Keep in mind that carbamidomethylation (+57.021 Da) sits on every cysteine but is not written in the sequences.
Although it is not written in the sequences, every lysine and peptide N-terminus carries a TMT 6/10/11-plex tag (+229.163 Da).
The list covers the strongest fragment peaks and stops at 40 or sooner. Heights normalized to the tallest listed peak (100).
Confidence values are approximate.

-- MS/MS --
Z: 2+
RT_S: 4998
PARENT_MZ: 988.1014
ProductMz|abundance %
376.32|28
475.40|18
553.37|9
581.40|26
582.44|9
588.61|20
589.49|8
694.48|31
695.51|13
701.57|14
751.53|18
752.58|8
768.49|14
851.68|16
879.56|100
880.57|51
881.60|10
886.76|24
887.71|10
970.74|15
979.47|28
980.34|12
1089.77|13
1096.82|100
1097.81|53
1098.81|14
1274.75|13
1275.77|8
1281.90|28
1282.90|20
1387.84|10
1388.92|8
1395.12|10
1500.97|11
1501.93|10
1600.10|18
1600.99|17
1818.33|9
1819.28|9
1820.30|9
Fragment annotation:
  376.32 y(1)+ +K
  475.40 y(2)+ +V
  588.61 y(3)+ +L
  701.57 y(4)+ +I
  886.76 y(6)+ +GQ
  1096.82 y(8)+ +PL
  1281.90 y(10)+ +GQ
  1395.12 y(11)+ +L
  581.40 b(3)+ +TSY
  694.48 b(4)+ +L
  751.53 b(5)+ +G
  879.56 b(6)+ +Q
  1089.77 b(8)+ +PL
  1274.75 b(10)+ +GQ
  1387.84 b(11)+ +I
  1500.97 b(12)+ +L
  1600.10 b(13)+ +V
  553.37 a(3)+
  851.68 a(6)+
  979.47 prec-H2O++
  582.44 b(3)+ 13C
  589.49 y(3)+ 13C
  695.51 b(4)+ 13C
  752.58 b(5)+ 13C
  880.57 b(6)+ 13C
  887.71 y(6)+ 13C
  1097.81 y(8)+ 13C
  1275.77 b(10)+ 13C
  1282.90 y(10)+ 13C
  1388.92 b(11)+ 13C
  1501.93 b(12)+ 13C
  1600.99 b(13)+ 13C
ID: TSYLGQPLGQILVK
Confidence in the match: secure
Other candidates: none close
Molecular formula: C86[13C]8H157N19[15N]2O24
Explained intensity: 89%
Source protein: Uncharacterized protein (Synpcc7942_2605, Q31JY4)
Protein's organism: Synechococcus elongatus
Residues whose order the peaks leave open: T1-Y3, P7-L8, G9-Q10

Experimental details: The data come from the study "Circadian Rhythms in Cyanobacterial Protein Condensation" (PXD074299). The sample was prepared from Synechococcus elongatus PCC 7942 = FACHB-805. Recorded for this sample: strain: PCC 7942; time: dusk; extract: soluble supernatant fraction. The sample was digested using trypsin. Measured on Orbitrap Fusion Lumos (CID). Fragments were measured at unit resolution, so match them within 0.5 m/z.